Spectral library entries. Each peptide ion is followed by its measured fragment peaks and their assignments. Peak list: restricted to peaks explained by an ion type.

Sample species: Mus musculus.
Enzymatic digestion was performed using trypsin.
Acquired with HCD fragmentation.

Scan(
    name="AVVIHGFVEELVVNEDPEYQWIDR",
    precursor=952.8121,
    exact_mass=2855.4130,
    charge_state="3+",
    msms=[(214.119,8,"int VN"),(227.102,14,"int PE"),(244.092,11,"int NE"),(290.147,10,"y2"),(403.229,8,"y3"),(541.289,18,"b10^2+"),(553.765,18,"y8^2+"),(589.314,18,"y4"),(597.828,13,"b11^2+"),(717.365,15,"y5"),(724.406,9,"b7"),(823.493,12,"b8"),(880.430,24,"y6"),(943.945,11,"y15-H2O^2+"),(1081.567,69,"b10"),(1106.526,100,"y8"),(1194.653,64,"b11"),(1221.554,35,"y9"),(1293.723,38,"b12"),(1350.609,14,"y10"),(1392.782,15,"b13"),(1464.637,37,"y11"),(1546.693,8,"y12-NH3"),(1563.715,16,"y12"),(1750.873,8,"b16")]
)
Assignment confidence: 99%

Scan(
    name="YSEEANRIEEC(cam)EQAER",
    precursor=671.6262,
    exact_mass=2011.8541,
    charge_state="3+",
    msms=[(175.119,17,"y1"),(199.072,4,"int SE-H2O"),(217.082,4,"int SE"),(223.108,35,"a2"),(233.092,10,"b2-H2O"),(251.103,18,"b2"),(362.134,8,"b3-H2O"),(375.200,6,"y3"),(503.257,11,"y4"),(614.294,4,"y5-H2O"),(632.302,8,"y5"),(717.327,15,"y11^2+"),(752.844,37,"y12^2+"),(792.329,11,"y6"),(808.362,7,"y13-H2O^2+"),(817.366,46,"y13^2+"),(850.366,3,"b7"),(872.881,11,"y14-H2O^2+"),(881.887,82,"y14^2+"),(916.395,14,"y15-H2O^2+"),(921.377,12,"y7"),(925.404,100,"y15^2+"),(1050.415,7,"y8")]
)
Assignment confidence: 99%

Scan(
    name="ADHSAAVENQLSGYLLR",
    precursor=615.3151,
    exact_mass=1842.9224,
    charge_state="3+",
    msms=[(136.076,41,"immonium Y"),(159.077,38,"a2"),(175.119,43,"y1"),(288.202,16,"y2"),(553.234,28,"b6"),(621.377,29,"y5"),(652.303,35,"b7"),(708.403,100,"y6"),(781.339,17,"b8"),(821.489,34,"y7")]
)
Assignment confidence: 99%